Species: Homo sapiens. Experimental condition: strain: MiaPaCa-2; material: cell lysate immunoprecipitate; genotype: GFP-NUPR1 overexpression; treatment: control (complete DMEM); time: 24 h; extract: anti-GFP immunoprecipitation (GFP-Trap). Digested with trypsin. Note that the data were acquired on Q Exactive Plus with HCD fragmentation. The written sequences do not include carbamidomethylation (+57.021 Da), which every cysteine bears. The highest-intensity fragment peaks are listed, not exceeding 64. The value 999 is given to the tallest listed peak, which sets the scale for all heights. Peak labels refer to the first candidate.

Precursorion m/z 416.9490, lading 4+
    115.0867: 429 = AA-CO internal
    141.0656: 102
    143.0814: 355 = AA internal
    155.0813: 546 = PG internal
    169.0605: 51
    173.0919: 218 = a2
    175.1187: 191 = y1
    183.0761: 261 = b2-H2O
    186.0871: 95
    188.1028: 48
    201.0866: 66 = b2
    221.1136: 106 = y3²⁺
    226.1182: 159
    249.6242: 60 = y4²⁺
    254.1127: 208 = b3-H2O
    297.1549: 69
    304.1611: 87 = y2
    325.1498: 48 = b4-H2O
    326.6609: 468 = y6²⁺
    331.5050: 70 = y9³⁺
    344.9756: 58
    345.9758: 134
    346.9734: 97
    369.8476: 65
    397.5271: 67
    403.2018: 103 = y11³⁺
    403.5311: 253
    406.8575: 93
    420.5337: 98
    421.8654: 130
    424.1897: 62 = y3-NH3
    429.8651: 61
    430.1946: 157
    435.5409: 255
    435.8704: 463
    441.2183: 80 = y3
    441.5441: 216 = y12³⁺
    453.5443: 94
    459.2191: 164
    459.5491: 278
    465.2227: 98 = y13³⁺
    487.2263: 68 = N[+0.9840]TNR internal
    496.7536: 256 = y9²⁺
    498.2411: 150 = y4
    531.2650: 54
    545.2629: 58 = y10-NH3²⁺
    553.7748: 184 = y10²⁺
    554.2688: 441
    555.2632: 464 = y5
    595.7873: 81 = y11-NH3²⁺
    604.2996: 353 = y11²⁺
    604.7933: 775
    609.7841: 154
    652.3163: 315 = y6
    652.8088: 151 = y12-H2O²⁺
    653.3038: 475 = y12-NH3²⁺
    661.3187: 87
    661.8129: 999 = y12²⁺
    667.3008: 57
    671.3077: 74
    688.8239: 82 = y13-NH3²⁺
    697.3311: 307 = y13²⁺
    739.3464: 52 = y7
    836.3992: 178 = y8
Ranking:
1. EAAAN[+0.9840]TNRPSPGGHER - 55%
2. EAAANTN[+0.9840]RPSPGGHER - 40%
Protein: Nuclear protein 1 (NUPR1, O60356) | Residues: 49-64 | Observed mass: 1663.767 Da